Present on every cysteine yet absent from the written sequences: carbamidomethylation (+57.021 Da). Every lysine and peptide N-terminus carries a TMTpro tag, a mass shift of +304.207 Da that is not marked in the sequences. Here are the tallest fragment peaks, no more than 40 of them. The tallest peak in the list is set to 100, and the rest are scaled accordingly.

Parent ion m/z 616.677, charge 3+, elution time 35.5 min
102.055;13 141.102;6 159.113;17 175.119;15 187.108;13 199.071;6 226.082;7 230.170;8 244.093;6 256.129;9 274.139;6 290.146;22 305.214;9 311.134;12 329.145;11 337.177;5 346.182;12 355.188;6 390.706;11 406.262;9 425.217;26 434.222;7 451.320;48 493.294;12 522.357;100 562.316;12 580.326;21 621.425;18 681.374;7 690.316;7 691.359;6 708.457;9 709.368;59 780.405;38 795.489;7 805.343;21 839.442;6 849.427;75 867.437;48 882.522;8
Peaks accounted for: immonium E (102.055), int. SV-CO (159.113), int. SV (187.108), int. SVS-H2O (256.129), int. SVS (274.139), whole tag (305.214), b1 (406.262), y1 (451.320), b2 (493.294), y2 (522.357), b3-H2O (562.316), b3 (580.326), y3 (621.425), a4 (681.374), b4-H2O (691.359), y4 (708.457), b4 (709.368), b5 (780.405), y5 (795.489), a6 (839.442), b6-H2O (849.427), b6 (867.437), y6 (882.522)
Candidate: TSSEASVSSSVAK [0.99]
Mods: only the fixed ones
Elemental formula: C65[13C]14H136N16[15N]4O29
Monoisotopic mass: 1847.0133 Da
Share of listed intensity explained: 75%
Bond coverage: 12 of 12
Protein: CDKN2A-interacting protein (CDKN2AIP, Q9NXV6)
Residues: 323-335
Observed mass: 1847.009 Da
Residues the ladder does not order: none

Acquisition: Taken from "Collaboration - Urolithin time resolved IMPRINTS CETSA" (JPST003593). Material from Homo sapiens was analysed. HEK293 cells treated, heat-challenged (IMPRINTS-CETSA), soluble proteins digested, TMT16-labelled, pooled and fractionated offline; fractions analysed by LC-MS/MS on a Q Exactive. Recorded for this sample: strain: HEK293; material: cells; fraction: 8. Cleaved with trypsin. Acquired on Q Exactive with HCD.